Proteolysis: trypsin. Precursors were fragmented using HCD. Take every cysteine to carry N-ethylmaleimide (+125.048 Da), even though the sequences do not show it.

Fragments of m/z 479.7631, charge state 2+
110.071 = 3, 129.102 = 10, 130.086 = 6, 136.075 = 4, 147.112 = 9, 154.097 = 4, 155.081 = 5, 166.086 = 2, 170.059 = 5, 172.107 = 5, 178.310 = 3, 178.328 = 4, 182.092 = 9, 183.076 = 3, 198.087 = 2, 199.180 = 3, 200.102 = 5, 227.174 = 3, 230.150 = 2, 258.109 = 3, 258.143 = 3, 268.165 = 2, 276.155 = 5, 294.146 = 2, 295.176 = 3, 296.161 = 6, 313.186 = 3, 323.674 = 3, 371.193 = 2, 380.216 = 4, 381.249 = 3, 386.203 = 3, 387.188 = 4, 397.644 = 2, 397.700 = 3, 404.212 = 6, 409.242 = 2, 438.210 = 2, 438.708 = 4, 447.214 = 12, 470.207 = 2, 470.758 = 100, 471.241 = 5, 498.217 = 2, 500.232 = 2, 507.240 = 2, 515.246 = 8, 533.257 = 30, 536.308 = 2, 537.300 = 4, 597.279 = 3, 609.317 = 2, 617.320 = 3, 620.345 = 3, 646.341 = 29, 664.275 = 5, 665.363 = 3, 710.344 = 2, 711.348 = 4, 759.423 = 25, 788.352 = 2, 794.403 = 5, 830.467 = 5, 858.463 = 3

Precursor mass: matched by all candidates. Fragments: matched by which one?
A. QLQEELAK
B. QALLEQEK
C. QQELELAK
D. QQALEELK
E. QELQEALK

The peptide is QALLEQEK (B). The number of matched b and y ions is 2 for A, 11 for B, 2 for C, 2 for D and 4 for E.

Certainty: 0.99
Explained peaks:
m/z 147.112: y1
m/z 276.155: y2
m/z 404.212: y3
m/z 533.257: y4
m/z 646.341: y5
m/z 323.674: y5 2+
m/z 759.423: y6
m/z 380.216: y6 2+
m/z 830.467: y7
m/z 200.102: b2
m/z 313.186: b3
m/z 129.102: y1-H2O
m/z 130.086: y1-NH3
m/z 258.143: y2-H2O
m/z 386.203: y3-H2O
m/z 387.188: y3-NH3
m/z 515.246: y4-H2O
m/z 182.092: b2-H2O
m/z 183.076: b2-NH3
m/z 295.176: b3-H2O
m/z 296.161: b3-NH3
m/z 409.242: b4-NH3
m/z 537.300: b5-H2O
m/z 665.363: b6-H2O
m/z 794.403: b7-H2O
m/z 172.107: a2
m/z 470.758: prec-H2O 2+
m/z 199.180: internal LL-CO
m/z 227.174: internal LL
m/z 258.109: internal EQ
m/z 371.193: internal LEQ
m/z 500.232: internal LEQE